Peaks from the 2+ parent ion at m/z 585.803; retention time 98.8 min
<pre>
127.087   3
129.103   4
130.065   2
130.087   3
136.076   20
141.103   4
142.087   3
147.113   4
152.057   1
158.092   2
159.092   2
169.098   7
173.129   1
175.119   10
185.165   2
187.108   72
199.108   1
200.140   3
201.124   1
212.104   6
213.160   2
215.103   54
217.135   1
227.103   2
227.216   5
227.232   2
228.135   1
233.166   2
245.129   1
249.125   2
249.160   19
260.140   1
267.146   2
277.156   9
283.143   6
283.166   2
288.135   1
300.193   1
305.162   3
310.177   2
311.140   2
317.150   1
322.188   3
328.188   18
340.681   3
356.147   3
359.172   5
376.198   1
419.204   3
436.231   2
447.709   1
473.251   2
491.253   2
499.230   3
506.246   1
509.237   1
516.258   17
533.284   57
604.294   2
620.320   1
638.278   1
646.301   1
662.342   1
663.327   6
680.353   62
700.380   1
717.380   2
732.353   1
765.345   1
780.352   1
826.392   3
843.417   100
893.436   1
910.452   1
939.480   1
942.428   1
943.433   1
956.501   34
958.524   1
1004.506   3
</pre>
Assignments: 175.119 = y1 +R, 322.188 = y2 +F, 436.231 = y3 +N, 533.284 = y4 +P, 267.146 = y4++, 680.353 = y5 +F, 340.681 = y5++, 843.417 = y6 +Y, 956.501 = y7 +I, 215.103 = b2 +DV, 328.188 = b3 +I, 491.253 = b4 +Y, 158.092 = y1-NH3, 305.162 = y2-NH3, 419.204 = y3-NH3, 516.258 = y4-NH3, 663.327 = y5-NH3, 826.392 = y6-NH3, 939.480 = y7-NH3, 310.177 = b3-H2O, 187.108 = a2, 300.193 = a3, 185.165 = int VI-CO, 212.104 = int PN, 213.160 = int VI, 217.135 = int FP-CO, 245.129 = int FP, 249.160 = int IY-CO, 277.156 = int IY, 283.143 = int YF-CO, 311.140 = int YF, 359.172 = int FPN, 136.076 = imm. Y
Interpretation: DVIYFPNFR
Assignment confidence: firm
Lower-ranked matches: nothing close
Modified residues: none
Formula: C57H79N13O14
Explained intensity: 85%
Backbone bonds with an ion: 7 of 8
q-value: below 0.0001
Organism: Danio rerio
Measured neutral mass: 1169.591 Da
Order taken from the database: D1-V2

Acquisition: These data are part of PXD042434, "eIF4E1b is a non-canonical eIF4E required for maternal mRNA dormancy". The sample was prepared from Danio rerio. enzyme=trypsin. Dissociation method: HCD.